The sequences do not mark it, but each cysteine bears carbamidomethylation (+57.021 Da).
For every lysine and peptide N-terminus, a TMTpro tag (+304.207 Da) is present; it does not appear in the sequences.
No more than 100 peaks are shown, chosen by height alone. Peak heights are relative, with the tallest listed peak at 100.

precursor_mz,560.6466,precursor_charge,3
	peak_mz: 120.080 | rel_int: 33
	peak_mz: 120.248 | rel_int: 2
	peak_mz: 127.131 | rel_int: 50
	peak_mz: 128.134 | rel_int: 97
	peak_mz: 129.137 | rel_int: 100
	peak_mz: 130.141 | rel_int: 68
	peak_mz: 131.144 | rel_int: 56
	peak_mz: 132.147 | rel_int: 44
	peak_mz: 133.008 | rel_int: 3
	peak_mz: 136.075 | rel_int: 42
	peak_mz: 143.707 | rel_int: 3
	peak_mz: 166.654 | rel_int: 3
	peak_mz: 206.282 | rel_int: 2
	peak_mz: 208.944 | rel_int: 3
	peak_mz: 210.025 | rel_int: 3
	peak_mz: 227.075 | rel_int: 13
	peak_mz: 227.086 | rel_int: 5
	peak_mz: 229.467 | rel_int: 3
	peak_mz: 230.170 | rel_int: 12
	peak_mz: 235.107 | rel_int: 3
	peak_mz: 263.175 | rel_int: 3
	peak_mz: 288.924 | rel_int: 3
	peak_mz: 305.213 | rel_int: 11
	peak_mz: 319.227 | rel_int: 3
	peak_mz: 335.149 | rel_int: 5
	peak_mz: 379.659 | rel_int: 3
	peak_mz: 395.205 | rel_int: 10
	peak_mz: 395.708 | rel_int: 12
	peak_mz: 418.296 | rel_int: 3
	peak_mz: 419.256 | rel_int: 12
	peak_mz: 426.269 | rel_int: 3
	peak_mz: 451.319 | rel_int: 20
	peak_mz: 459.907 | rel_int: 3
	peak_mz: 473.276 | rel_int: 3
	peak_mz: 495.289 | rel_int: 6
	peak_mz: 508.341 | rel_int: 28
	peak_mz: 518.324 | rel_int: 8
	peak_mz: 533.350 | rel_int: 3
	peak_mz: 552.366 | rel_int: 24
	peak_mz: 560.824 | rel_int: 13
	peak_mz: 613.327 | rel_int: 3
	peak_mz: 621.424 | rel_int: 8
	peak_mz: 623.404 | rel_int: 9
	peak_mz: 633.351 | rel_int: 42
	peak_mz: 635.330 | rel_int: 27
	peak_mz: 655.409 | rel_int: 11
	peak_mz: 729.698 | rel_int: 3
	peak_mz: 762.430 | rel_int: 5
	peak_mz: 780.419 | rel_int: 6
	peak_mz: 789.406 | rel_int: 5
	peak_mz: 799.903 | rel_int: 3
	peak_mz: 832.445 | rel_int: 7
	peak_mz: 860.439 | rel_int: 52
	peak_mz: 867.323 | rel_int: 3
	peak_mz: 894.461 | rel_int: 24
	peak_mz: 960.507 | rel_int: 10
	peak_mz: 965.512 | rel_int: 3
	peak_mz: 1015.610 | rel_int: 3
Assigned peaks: [(451.32, "y1"), (552.37, "y2"), (623.40, "y3"), (419.26, "b1"), (518.32, "b2"), (633.35, "b3"), (780.42, "b4"), (894.46, "b5"), (235.11, "YA internal"), (120.08, "imm. F"), (136.08, "imm. Y"), (305.21, "tag ion"), (127.13, "tag reporter"), (128.13, "tag reporter"), (129.14, "tag reporter"), (130.14, "tag reporter"), (131.14, "tag reporter"), (132.15, "tag reporter")]
Proposed peptides: {"NVDFNYATK": 0.99}
Modifications: only the fixed ones
Theoretical neutral mass: 1678.9176 Da
Mass error: +0.2 ppm
Matched intensity: 69%
Bond coverage: 8 of 8
Observed mass: 1678.918 Da
Order not shown by the fragments: none

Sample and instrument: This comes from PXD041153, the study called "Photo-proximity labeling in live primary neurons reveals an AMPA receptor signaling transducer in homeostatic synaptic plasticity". Species: Rattus norvegicus. Conditions of this sample: material: primary neurons. Digestion was done with trypsin. MS instrument: Orbitrap Exploris 480. Where isotope peaks gave a fragment's charge, it was converted to its singly charged m/z.